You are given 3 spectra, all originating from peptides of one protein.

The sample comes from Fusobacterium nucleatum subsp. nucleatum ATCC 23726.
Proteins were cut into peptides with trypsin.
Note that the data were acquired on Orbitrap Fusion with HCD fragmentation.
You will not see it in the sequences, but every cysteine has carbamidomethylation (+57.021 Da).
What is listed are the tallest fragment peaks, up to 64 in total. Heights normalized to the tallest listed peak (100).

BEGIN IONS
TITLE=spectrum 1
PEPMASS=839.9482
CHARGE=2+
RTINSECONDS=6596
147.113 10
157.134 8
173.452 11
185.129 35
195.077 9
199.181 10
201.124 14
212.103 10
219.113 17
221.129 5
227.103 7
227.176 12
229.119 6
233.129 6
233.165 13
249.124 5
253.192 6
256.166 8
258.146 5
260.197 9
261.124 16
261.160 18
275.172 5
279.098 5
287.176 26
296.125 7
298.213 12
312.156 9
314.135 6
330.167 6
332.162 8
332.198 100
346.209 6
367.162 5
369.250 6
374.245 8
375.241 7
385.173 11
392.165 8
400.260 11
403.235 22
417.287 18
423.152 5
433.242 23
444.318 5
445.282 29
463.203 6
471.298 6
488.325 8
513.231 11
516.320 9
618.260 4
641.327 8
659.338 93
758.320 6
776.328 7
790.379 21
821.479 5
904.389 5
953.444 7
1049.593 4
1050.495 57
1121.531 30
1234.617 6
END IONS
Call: IAFLIAPYMPESAQK, 99%
What each peak is:
y1	147.113
a2	157.134
b2	185.129
int. LI-CO	199.181
int. AF	219.113
int. PE	227.103
int. LI	227.176
int. PY-CO	233.129
int. FL-CO	233.165
y2-NH3	258.146
int. PY	261.124
int. FL	261.160
y2	275.172
int. PES-H2O	296.125
int. LIA	298.213
int. PES	314.135
int. APY	332.162
b3	332.198
y3	346.209
int. FLI	374.245
int. PESA	385.173
int. PYM	392.165
a4	417.287
y4	433.242
b4	445.282
int. APYM	463.203
int. PESAQ	513.231
int. PYMPE	618.260
y6-H2O	641.327
y6	659.338
y7	790.379
y8	953.444
y9	1050.495
y10	1121.531
y11	1234.617

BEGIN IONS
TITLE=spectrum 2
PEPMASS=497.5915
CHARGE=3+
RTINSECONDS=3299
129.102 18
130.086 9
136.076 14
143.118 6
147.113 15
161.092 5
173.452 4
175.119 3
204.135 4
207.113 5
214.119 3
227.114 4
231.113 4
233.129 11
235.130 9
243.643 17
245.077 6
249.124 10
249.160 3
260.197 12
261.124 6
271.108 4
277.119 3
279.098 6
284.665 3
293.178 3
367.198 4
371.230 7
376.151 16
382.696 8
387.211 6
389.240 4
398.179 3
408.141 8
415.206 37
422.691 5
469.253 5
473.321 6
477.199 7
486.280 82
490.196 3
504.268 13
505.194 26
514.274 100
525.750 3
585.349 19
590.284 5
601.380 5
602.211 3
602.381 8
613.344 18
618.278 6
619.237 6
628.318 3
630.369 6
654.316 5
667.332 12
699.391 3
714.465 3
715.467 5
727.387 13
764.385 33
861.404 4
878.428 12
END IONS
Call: SRGNVVNPYDEIK, 99%
What each peak is:
y1-H2O	129.102
y1-NH3	130.086
Imm-Y	136.076
y1	147.113
int. NV	214.119
b2-NH3	227.114
int. PY-CO	233.129
int. DE	245.077
b5-NH3 2+	249.124
y2	260.197
int. PY	261.124
int. YD	279.098
y3-H2O	371.230
int. PYD	376.151
y6 2+	382.696
a4	387.211
y3	389.240
b4-NH3	398.179
int. YDE	408.141
b4	415.206
a5	486.280
int. NPYD	490.196
y4	504.268
int. PYDE	505.194
b5	514.274
a6	585.349
b6	613.344
int. PYDEI	618.278
y5	667.332
a7	699.391
b7	727.387
y6	764.385
y7-NH3	861.404
y7	878.428

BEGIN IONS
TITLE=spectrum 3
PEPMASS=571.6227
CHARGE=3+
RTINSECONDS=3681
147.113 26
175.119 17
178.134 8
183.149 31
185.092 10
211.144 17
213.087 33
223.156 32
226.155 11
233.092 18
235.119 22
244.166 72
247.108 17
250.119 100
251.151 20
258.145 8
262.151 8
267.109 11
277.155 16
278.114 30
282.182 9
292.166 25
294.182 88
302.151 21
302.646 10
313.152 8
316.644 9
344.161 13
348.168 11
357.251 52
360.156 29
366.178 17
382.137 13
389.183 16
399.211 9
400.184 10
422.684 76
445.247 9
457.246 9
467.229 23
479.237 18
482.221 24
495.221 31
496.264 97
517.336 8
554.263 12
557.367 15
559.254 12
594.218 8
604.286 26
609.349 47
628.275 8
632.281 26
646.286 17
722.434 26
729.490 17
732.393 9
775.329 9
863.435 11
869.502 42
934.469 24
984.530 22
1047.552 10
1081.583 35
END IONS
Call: HIDEHPDFILPHSR, 99%
What each peak is:
y1	175.119
a2	223.156
b2	251.151
y2	262.151
b5 2+	316.644
b3-H2O	348.168
int. PDF	360.156
b3	366.178
int. DEH	382.137
y3	399.211
b7 2+	422.684
a4	467.229
y4-NH3	479.237
b4	495.221
y4	496.264
a5	604.286
y5	609.349
b5	632.281
y6	722.434
y7	869.502
y8	984.530
y9	1081.583

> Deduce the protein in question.
Methionine--tRNA ligase (metG, Q8RE57).

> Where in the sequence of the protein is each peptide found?
HIDEHPDFILPHSR (174-187), SRGNVVNPYDEIK (302-314), IAFLIAPYMPESAQK (456-470).

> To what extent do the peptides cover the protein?
Of 636 residues, they cover 42 (7%).